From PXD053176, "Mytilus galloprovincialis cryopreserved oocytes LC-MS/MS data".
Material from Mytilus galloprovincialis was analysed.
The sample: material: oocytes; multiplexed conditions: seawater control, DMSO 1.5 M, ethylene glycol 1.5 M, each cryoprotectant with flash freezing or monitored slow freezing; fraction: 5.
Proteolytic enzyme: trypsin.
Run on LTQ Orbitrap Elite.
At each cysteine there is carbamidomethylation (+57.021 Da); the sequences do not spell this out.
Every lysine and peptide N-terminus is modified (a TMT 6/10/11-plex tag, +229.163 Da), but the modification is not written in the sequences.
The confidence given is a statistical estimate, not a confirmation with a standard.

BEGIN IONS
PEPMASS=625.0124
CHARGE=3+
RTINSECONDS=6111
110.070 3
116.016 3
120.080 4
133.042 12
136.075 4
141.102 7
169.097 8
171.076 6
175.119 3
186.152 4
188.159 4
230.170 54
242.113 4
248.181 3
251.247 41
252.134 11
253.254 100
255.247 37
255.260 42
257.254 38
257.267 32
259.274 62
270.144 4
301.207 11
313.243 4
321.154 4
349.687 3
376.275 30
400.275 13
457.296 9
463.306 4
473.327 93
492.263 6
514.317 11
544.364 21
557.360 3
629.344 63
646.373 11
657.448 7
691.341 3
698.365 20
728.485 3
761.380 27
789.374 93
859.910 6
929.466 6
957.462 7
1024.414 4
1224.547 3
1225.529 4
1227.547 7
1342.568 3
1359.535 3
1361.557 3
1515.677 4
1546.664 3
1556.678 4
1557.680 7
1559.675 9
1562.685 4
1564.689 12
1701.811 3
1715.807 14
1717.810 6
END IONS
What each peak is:
* 376.275 = y1 +K
* 473.327 = y2 +P
* 544.364 = y3 +A
* 657.448 = y4 +L
* 728.485 = y5 +A
* 301.207 = b1 +A
* 400.275 = b2 +V
* 457.296 = b3 +G
* 514.317 = b4 +G
* 629.344 = b5 +D
* 789.374 = b6 +C
* 957.462 = b8 +PA
* 761.380 = a6
* 929.466 = a8
* 252.134 = int(PAT-H2O)
* 270.144 = int(PAT)
* 133.042 = imm C(cam)
* 230.170 = intact tag
Peptide: AVGGDCPATSALAPK - 0.99
Intensity explained: 46%
Cleavages seen: 12 of 14
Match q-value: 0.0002
From protein: Large ribosomal subunit protein uL11 (MGAL_10B088256, A0A8B6CEW5)
Organism: Mytilus galloprovincialis
Stretches of unproven order: P7-A8, T9-S10